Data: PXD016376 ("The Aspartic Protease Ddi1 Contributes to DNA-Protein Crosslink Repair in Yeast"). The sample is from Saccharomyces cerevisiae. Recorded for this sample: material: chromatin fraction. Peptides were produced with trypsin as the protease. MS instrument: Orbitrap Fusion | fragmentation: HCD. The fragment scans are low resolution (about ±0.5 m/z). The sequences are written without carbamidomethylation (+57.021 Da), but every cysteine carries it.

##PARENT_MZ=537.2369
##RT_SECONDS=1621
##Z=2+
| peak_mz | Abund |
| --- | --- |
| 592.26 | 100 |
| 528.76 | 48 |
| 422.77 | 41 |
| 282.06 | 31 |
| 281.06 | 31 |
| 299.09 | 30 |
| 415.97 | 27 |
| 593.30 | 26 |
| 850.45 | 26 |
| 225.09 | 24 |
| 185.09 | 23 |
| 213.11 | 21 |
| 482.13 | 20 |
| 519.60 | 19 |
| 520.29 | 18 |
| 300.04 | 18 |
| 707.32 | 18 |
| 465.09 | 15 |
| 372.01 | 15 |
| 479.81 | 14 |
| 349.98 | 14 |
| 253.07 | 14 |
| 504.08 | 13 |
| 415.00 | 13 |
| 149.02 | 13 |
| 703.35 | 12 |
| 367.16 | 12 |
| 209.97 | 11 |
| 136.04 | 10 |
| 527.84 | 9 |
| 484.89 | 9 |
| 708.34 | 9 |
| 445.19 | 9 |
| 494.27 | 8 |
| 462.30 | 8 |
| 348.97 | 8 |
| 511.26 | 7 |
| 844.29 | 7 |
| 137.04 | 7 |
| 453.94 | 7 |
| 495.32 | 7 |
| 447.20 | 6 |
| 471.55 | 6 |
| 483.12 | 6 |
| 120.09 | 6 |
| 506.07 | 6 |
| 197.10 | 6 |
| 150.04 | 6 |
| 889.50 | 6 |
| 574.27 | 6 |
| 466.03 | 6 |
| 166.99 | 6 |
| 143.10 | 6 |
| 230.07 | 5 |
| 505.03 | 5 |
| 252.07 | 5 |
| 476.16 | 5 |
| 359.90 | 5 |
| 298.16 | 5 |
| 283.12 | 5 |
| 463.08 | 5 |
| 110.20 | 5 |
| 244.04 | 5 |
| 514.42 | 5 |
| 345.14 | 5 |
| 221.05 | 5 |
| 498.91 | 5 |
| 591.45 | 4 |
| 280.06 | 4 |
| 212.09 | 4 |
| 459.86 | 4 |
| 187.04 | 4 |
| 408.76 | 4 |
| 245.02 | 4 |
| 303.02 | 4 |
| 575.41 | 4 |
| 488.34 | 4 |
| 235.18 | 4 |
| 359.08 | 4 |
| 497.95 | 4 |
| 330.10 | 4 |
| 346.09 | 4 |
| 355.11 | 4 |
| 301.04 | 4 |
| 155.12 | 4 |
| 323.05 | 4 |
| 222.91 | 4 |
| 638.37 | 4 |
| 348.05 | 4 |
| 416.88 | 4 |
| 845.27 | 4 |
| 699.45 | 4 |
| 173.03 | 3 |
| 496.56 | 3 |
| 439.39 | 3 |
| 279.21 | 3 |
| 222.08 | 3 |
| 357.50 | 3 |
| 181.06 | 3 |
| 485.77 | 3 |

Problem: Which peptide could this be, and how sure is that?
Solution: DNHDPFYR(+10.01)
Certainty: 99%
Other possibilities: nothing close

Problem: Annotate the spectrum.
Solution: 120.09: imm. F | 136.04: imm. Y | 185.09: y1 | 212.09: b2-H2O | 213.11: b2-NH3 | 230.07: b2 | 330.10: y2-H2O | 348.05: y2 | 349.98: b3-NH3 | 367.16: b3 | 422.77: y6^2 | 445.19: b7^2 | 465.09: b4-NH3 | 466.03: b4-NH3 13C | 479.81: y7^2 | 482.13: b4 | 483.12: b4 13C | 592.26: y4 | 593.30: y4 13C | 707.32: y5 | 844.29: y6 | 845.27: y6 13C

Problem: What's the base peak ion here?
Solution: The peak at m/z 592.26 is the ion y4, which here means the last 4 residues (PFYR), charge 1+.

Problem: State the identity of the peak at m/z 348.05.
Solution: The ion observed at m/z 348.05 is y2. It represents the last 2 residues (YR), charge 1+.

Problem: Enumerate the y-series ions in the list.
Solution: y1, y2, y4, y5, y6 and y7.